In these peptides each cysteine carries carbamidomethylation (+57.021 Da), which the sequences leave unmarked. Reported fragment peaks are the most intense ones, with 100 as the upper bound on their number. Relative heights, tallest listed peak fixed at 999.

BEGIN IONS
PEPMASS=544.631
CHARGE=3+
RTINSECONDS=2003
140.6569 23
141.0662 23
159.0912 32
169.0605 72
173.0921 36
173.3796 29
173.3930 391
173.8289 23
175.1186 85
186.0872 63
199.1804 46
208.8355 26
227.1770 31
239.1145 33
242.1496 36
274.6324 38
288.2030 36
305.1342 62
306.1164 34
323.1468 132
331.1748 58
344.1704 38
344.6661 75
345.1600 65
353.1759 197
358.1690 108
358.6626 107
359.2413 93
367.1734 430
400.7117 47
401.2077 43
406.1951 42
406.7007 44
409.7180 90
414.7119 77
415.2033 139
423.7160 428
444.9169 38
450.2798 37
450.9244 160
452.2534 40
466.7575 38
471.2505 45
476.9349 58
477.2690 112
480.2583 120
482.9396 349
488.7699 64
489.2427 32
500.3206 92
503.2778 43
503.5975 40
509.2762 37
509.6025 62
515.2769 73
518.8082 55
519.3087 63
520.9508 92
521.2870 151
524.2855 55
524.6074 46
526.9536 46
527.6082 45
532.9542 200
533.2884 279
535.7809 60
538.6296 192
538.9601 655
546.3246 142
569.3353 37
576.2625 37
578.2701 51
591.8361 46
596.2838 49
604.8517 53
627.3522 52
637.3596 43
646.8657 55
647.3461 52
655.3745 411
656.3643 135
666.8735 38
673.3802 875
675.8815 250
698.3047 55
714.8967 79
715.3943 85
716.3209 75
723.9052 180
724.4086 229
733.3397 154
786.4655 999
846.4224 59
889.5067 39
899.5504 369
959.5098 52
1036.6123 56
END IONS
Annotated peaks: 175.1186 -> y1, 288.2030 -> y2, 359.2413 -> y3, 673.3802 -> y5, 786.4655 -> y6, 899.5504 -> y7, 450.2798 -> y7(2+), 1036.6123 -> y8, 518.8082 -> y8(2+), 569.3353 -> y9(2+), 604.8517 -> y10(2+), 655.3745 -> y11(2+), 723.9052 -> y12(2+), 482.9396 -> y12(3+), 520.9508 -> y13(3+), 186.0872 -> b2, 323.1468 -> b3, 596.2838 -> b6, 733.3397 -> b7, 367.1734 -> b7(2+), 846.4224 -> b8, 423.7160 -> b8(2+), 959.5098 -> b9, 480.2583 -> b9(2+), 646.8657 -> y11-NH3(2+), 714.8967 -> y12-H2O(2+), 715.3943 -> y12-NH3(2+), 169.0605 -> b2-NH3, 305.1342 -> b3-H2O, 239.1145 -> b5-H2O(2+), 578.2701 -> b6-H2O, 716.3209 -> b7-NH3, 358.1690 -> b7-H2O(2+), 358.6626 -> b7-NH3(2+), 414.7119 -> b8-H2O(2+), 415.2033 -> b8-NH3(2+), 471.2505 -> b9-H2O(2+), 538.6296 -> prec-H2O(3+), 538.9601 -> prec-NH3(3+), 173.0921 -> int(TA), 199.1804 -> int(LL-CO), 227.1770 -> int(LL), 242.1496 -> int(LQ), 159.0912 -> Imm-W, 519.3087 -> y8(2+)+i, 521.2870 -> y13(3+)+i, 724.4086 -> y12(2+)+i
Best match: ANHTATHLLQWALR - high, 99%
PTMs: none | Molecular formula: C73H114N24O19 | Theoretical neutral mass: 1630.8692 Da | Explained intensity: 67% | Backbone bonds with an ion: 12 of 13 | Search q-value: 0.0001 | From protein: Alanine--tRNA ligase (alaS, A0A0D8FXD1) | Position in protein: 548-561 | Organism: Ferrimicrobium acidiphilum

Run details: Sample species: Ferrimicrobium acidiphilum DSM 19497. Experimental condition: run type: fraction series; strain: DSM 19497; material: cells; fraction: basic reverse phase fraction 04. The proteins underwent trypsin digestion. For these measurements the instrument was Orbitrap Fusion and fragmentation was done by HCD.